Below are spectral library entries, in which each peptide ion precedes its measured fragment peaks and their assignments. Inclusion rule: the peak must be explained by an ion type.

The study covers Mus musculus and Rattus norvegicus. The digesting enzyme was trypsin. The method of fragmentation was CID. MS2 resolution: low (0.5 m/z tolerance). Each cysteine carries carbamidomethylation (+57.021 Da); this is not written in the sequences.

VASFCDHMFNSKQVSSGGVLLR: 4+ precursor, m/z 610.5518
401.24 34 y(3)
402.22 11 y(3) isotope
672.98 30 y(13)^2+
679.26 46 y(18)^3+
701.45 26 y(7)
702.50 12 y(7) isotope
728.32 80 y(19)^3+
757.32 999 y(20)^3+
775.02 102 y(21)-18^3+ or y(21)-17^3+
781.02 282 y(21)^3+
788.46 23 y(8)
789.51 11 y(8) isotope
ID confidence: 99%

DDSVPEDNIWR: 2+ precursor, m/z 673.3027
300.04 191 b(3)-18
318.08 49 b(3)
361.21 22 y(2)
399.13 174 b(4)-18
417.14 75 b(4)
465.25 104 y(7)^2+
514.79 22 y(8)^2+
558.41 23 y(9)^2+
929.53 999 y(7)
ID confidence: 99%

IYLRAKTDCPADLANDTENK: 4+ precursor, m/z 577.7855
617.37 338 b(5)
618.34 118 b(5) isotope
674.16 879 y(12)^2+
732.16 999 y(13)^2+
961.53 241 b(8)
ID confidence: 98%

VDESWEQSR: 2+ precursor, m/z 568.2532
187.10 62 a(2)
214.96 222 b(2)
262.10 198 y(2)
344.13 124 b(3)
372.16 48 y(3)-18
373.18 57 y(3)-17
390.17 401 y(3)
431.11 138 b(4)
461.36 87 y(7)^2+
519.19 999 y(4)
589.21 67 a(5)
617.27 155 b(5)
705.31 816 y(5)
728.17 120 b(6)-18
746.29 82 b(6)
774.31 54 y(6)-18
792.35 727 y(6)
874.36 81 b(7)
903.46 77 y(7)-18
921.39 495 y(7)
1036.54 162 y(8)
ID confidence: 99%

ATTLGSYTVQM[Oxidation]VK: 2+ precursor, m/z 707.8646
256.09 77 b(3)-18
359.24 35 a(4)
369.23 96 b(4)-18
387.24 56 b(4)
393.22 183 y(3)
503.23 95 y(4)-18 or a(6)
504.24 112 y(4)-17
513.26 76 b(6)-18
521.22 292 y(4)
531.25 39 b(6)
571.31 110 y(10)^2+
612.81 819 y(11)-18^2+
620.36 347 y(5)
621.73 212 y(11)^2+
672.37 92 y(12)^2+
676.42 201 b(7)-18
677.31 39 b(7)-18 isotope
721.37 574 y(6)
777.35 105 b(8)-18
876.42 212 b(9)-18
884.46 483 y(7)
894.53 83 b(9)
971.48 443 y(8)
1004.45 59 b(10)-18
1010.48 214 y(9)-18
1022.49 59 b(10)
1028.50 999 y(9)
1141.59 118 y(10)
1242.57 45 y(11)
1250.65 67 b(12)-18
1268.52 146 b(12)
ID confidence: 99%